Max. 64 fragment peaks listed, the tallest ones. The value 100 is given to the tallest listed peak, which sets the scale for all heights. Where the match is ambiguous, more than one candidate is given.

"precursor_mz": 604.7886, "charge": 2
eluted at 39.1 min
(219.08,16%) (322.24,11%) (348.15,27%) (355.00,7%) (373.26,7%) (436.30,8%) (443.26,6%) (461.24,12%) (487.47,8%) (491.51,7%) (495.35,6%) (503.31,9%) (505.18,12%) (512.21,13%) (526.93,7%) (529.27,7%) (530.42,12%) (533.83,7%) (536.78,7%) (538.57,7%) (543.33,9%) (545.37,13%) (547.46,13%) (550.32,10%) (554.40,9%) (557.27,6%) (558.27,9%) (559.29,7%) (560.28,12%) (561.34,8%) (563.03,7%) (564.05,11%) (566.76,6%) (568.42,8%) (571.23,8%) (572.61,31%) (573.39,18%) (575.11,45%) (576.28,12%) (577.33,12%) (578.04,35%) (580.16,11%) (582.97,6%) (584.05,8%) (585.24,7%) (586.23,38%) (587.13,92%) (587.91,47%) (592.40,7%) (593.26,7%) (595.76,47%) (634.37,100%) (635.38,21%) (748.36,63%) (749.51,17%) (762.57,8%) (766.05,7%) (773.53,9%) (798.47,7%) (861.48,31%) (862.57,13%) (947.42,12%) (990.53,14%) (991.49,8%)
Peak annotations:
| m/z | ion |
|---|---|
| 322.24 | y2 |
| 436.30 | y3 |
| 634.37 | y5 |
| 748.36 | y6 |
| 861.48 | y7 |
| 990.53 | y8 |
| 219.08 | b2 |
| 348.15 | b3 |
| 461.24 | b4 |
| 443.26 | b4-H2O |
| 557.27 | b5-H2O |
| 558.27 | b5-NH3 |
| 595.76 | parent-H2O 2+ |
| 635.38 | y5 iso1 |
| 749.51 | y6 iso1 |
| 862.57 | y7 iso1 |
| 991.49 | y8 iso1 |
Suggested sequence: M[+15.9949]AELNPTNFR
How sure: 99%
Theoretical neutral mass: 1207.5656 Da
Precursor mass error: -2.4 ppm
Bonds covered: 6 of 9
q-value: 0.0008
Neutral mass: 1207.563 Da
Order taken from the database: M1-A2, P6-T7, F9-R10

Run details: Digestion protease: trypsin. Acquired on LTQ Orbitrap Velos with CID. Fragment tolerance: 0.5 m/z.